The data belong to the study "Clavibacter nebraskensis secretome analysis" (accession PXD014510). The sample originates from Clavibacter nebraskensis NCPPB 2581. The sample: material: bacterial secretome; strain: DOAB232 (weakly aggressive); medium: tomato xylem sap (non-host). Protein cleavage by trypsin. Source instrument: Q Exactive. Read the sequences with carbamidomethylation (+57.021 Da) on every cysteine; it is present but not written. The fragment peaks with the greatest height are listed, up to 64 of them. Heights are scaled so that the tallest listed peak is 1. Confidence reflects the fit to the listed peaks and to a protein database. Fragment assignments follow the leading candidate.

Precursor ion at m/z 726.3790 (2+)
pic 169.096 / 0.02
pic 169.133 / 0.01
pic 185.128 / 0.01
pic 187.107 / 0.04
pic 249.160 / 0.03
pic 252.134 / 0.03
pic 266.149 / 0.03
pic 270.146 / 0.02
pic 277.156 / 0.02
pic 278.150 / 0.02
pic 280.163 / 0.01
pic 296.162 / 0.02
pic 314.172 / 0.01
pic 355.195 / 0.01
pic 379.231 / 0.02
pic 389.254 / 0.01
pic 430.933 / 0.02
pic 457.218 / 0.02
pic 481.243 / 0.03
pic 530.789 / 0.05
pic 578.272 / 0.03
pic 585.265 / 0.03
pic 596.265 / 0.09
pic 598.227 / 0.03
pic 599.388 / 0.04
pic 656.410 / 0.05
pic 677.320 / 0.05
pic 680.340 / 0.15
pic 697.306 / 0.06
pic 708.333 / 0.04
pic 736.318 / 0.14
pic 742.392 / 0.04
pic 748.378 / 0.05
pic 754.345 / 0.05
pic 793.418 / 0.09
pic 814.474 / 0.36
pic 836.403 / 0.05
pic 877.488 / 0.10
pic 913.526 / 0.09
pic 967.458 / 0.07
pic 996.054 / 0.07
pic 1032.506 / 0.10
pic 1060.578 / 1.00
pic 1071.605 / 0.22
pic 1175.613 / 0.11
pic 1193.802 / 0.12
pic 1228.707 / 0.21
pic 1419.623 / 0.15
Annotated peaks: 249.160 [a2] | 277.156 [b2] | 530.789 [y9²⁺] | 680.340 [y5] | 793.418 [y6] | 1060.578 [y9] | 1175.613 [y10]
ID: YLDPGLLYLNDR
How sure: 90%
Calculated monoisotopic mass: 1450.7456 Da | Explained intensity: 36% | Cleavages seen: 4 of 11 | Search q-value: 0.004 | Species: Clavibacter nebraskensis